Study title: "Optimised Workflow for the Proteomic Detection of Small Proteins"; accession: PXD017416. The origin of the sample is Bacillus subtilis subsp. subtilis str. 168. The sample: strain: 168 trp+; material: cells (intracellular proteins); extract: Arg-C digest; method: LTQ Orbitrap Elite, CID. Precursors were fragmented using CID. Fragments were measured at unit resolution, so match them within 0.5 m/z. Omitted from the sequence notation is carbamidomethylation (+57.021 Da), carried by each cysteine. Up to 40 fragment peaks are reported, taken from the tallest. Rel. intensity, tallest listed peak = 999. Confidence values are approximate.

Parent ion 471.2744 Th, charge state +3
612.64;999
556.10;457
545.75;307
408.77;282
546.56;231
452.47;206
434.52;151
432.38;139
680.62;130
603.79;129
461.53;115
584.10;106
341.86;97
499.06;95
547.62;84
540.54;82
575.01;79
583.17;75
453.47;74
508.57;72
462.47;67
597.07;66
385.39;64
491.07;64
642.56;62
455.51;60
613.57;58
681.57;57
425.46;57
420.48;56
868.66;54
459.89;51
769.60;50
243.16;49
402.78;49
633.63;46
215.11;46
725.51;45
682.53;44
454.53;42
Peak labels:
612.64: y11++
556.10: y10++
545.75: y5+
408.77: y11+++
452.47: y12+++
434.52: b8++
432.38: y4+
603.79: y11-H2O++ or y11-NH3++
584.10: b11++
341.86: y6++
499.06: y9++
540.54: b10++
385.39: y7++
868.66: y8+
769.60: y7+
633.63: b12++
Proposed peptide: GMINKVSHLVSVK, probability 0.99
Mods: none | Molecular formula: C62H110N18O17S | Calculated monoisotopic mass: 1410.8017 Da | Mass error: -0.2 ppm | Backbone bonds with an ion: 12 of 12 | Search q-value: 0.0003 | Source protein: Large ribosomal subunit protein uL30 (rpmD, P19947) | Residues: 45-57 | Residues the ladder does not order: none